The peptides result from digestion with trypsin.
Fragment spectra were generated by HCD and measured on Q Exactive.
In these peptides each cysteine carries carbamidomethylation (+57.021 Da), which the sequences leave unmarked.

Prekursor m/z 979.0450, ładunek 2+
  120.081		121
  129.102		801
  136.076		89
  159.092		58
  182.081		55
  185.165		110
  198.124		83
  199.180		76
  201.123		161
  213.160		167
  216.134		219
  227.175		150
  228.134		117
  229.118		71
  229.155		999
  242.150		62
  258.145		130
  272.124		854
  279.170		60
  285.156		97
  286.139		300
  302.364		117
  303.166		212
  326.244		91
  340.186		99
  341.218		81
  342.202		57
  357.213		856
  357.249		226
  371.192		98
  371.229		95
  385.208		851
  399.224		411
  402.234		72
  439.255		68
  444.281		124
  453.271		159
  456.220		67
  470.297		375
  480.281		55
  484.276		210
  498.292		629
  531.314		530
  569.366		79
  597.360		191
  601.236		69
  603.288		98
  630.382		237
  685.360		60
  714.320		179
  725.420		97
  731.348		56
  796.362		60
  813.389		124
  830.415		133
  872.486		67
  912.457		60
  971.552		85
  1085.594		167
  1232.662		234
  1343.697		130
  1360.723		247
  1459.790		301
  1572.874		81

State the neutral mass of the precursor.
With 1.00728 as the proton mass, (m/z − 1.00728) × 2 = 1956.075 Da.

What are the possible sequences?
VGDIIVQFNNNIVSSKPL (prob. 0.99)

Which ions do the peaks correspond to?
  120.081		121 [imm F]
  129.102		801 [a2]
  136.076		89 [unassigned]
  159.092		58 [unassigned]
  182.081		55 [unassigned]
  185.165		110 [internal IV-28]
  198.124		83 [internal SK-18]
  199.180		76 [internal II-28]
  201.123		161 [internal DI-28]
  213.160		167 [internal IV]
  216.134		219 [internal SK]
  227.175		150 [internal II]
  228.134		117 [internal VQ]
  229.118		71 [internal DI]
  229.155		999 [y2]
  242.150		62 [unassigned]
  258.145		130 [unassigned]
  272.124		854 [b3]
  279.170		60 [unassigned]
  285.156		97 [internal SSK-18]
  286.139		300 [internal GDI]
  302.364		117 [unassigned]
  303.166		212 [internal SSK]
  326.244		91 [internal IIV]
  340.186		99 [unassigned]
  341.218		81 [internal IVQ]
  342.202		57 [internal DII]
  357.213		856 [a4]
  357.249		226 [y3]
  371.192		98 [unassigned]
  371.229		95 [unassigned]
  385.208		851 [b4]
  399.224		411 [internal GDII]
  402.234		72 [internal VSSK]
  439.255		68 [unassigned]
  444.281		124 [y4]
  453.271		159 [unassigned]
  456.220		67 [internal NNNI]
  470.297		375 [a5]
  480.281		55 [b5-18]
  484.276		210 [unassigned]
  498.292		629 [b5]
  531.314		530 [y5]
  569.366		79 [a6]
  597.360		191 [b6]
  601.236		69 [unassigned]
  603.288		98 [unassigned]
  630.382		237 [y6]
  685.360		60 [unassigned]
  714.320		179 [unassigned]
  725.420		97 [b7]
  731.348		56 [unassigned]
  796.362		60 [unassigned]
  813.389		124 [unassigned]
  830.415		133 [unassigned]
  872.486		67 [b8]
  912.457		60 [unassigned]
  971.552		85 [y9]
  1085.594		167 [y10]
  1232.662		234 [y11]
  1343.697		130 [y12-17]
  1360.723		247 [y12]
  1459.790		301 [y13]
  1572.874		81 [y14]

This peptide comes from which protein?
serine-type D-Ala-D-Ala carboxypeptidase (JBK99_02155, A0A4T1ZLM0), residues 384 to 401; the same sequence is also encoded elsewhere (other genes: 4).

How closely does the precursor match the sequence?
theoretical_mz=979.0413; error=+3.8 ppm.

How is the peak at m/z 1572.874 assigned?
That's y14 at m/z 1572.874, in other words the last 14 residues (IVQFNNNIVSSKPL), charge 1+.